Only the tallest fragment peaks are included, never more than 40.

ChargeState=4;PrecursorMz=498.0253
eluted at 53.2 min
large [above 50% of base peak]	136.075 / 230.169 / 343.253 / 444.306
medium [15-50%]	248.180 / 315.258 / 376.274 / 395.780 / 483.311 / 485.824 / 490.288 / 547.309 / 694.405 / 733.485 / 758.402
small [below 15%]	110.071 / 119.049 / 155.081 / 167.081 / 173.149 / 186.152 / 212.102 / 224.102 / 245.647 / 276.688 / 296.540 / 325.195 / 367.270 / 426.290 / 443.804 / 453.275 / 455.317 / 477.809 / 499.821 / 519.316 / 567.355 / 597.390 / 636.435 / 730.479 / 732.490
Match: (tmt)-IM(ox)GPNYT(ph)PGK(tmt)K(tmt)
Reliability: 99%
Mods: a TMT 6/10/11-plex tag on the N-terminus, oxidation on M2, phosphorylation on T7, a TMT 6/10/11-plex tag on K10 and a TMT 6/10/11-plex tag on K11
Precursor mass error: -2.7 ppm
Explained intensity: 77%
Source protein: Elongation factor 2 (EEF2, P13639)
Protein positions: 429-439
Species: Homo sapiens
Measured neutral mass: 1988.072 Da
Ions assigned: 444.31 is y4++, 230.17 is tag ion, 343.25 is b1, 136.08 is Imm-Y, 395.78 is y3++, 547.31 is b3, 483.31 is b3-CH4SO, 490.29 is b2, 315.26 is a1, 485.82 is y5-H3PO4++, 376.27 is y1, 694.41 is b5-CH4SO, 758.40 is b5, 426.29 is b2-CH4SO, 567.36 is y6-H3PO4++, 519.32 is a3, 212.10 is int(PN), 367.27 is y2++, 155.08 is int(GP), 296.54 is y4+++

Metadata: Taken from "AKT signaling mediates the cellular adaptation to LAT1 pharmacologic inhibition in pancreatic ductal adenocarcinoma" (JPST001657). Sampled organism(s): Homo sapiens. Digestion was done with trypsin. Tandem mass spectra were obtained on Q Exactive.